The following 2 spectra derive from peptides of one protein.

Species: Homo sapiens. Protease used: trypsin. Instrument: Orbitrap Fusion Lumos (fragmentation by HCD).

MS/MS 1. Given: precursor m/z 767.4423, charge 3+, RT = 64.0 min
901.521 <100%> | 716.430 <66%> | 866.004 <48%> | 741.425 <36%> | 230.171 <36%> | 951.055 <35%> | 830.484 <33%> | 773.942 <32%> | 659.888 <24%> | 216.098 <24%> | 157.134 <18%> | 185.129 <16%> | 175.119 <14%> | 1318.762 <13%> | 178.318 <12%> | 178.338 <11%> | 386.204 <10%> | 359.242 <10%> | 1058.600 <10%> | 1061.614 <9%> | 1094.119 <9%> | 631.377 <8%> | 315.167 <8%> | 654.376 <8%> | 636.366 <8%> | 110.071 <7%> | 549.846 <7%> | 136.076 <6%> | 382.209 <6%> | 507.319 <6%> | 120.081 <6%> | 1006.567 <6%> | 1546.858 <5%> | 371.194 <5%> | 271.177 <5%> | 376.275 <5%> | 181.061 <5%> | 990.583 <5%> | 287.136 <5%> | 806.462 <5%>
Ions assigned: 175.119 = y1 +R, 359.242 = y3 +AI, 741.425 = y7, 549.846 = y8^2 +K[TMT6plex], 631.377 = y9^2 +Y, 1318.762 = y10 +G, 659.888 = y10^2, 716.430 = y11^2 +L, 773.942 = y12^2 +D, 830.484 = y13^2 +L, 866.004 = y14^2 +A, 901.521 = y15^2 +A, 951.055 = y16^2 +V, 1058.600 = y18^2 +SQ, 1094.119 = y19^2 +A, 185.129 = b2 +IA, 271.177 = y2-17, 1006.567 = y17-17^2, 382.209 = b4-18, 157.134 = a2, 216.098 = int(SQ), 287.136 = int(ASQ), 315.167 = int(SQV), 371.194 = int(AALD), 386.204 = int(ASQV), 136.076 = imm Y, 230.171 = tag ion
Possible sequences:
  IASQVAALDLGYK[TMT6plex]PGVEAIR (very strong, 99%)

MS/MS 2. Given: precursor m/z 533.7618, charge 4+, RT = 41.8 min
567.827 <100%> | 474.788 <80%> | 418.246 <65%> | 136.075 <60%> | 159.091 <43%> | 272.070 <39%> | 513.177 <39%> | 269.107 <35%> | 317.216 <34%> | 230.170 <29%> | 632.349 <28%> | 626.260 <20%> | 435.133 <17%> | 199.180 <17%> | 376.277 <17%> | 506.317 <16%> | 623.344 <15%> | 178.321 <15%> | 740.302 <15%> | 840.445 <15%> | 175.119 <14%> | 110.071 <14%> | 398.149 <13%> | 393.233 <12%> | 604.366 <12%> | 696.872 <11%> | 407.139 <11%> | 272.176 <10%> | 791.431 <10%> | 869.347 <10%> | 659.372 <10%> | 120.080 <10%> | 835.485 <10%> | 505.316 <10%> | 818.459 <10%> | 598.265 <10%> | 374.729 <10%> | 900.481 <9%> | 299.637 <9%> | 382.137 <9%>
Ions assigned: 175.119 = y1 +R, 317.216 = y3^2 +K[TMT6plex]T, 374.729 = y4^2 +D, 835.485 = y5 +S, 418.246 = y5^2, 474.788 = y6^2 +I, 567.827 = y7^2 +W, 632.349 = y8^2 +E, 696.872 = y9^2 +E, 269.107 = b2 +MH, 398.149 = b3 +E, 513.177 = b4 +D, 626.260 = b5 +I, 740.302 = b6 +N, 869.347 = b7 +E, 818.459 = y5-17, 623.344 = y8-18^2, 598.265 = a5, 382.137 = int(HED), 110.071 = imm H, 159.091 = imm W, 230.170 = tag ion
Possible sequences:
  MHEDINEEWISDK[TMT6plex]TR (very strong, 99%)

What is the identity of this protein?
NADH-ubiquinone oxidoreductase 75 kDa subunit, mitochondrial (NDUFS1, P28331).

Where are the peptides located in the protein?
MHEDINEEWISDKTR (277-291), IASQVAALDLGYKPGVEAIR (519-538).

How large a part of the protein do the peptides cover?
Of 727 residues, they cover 35 (5%).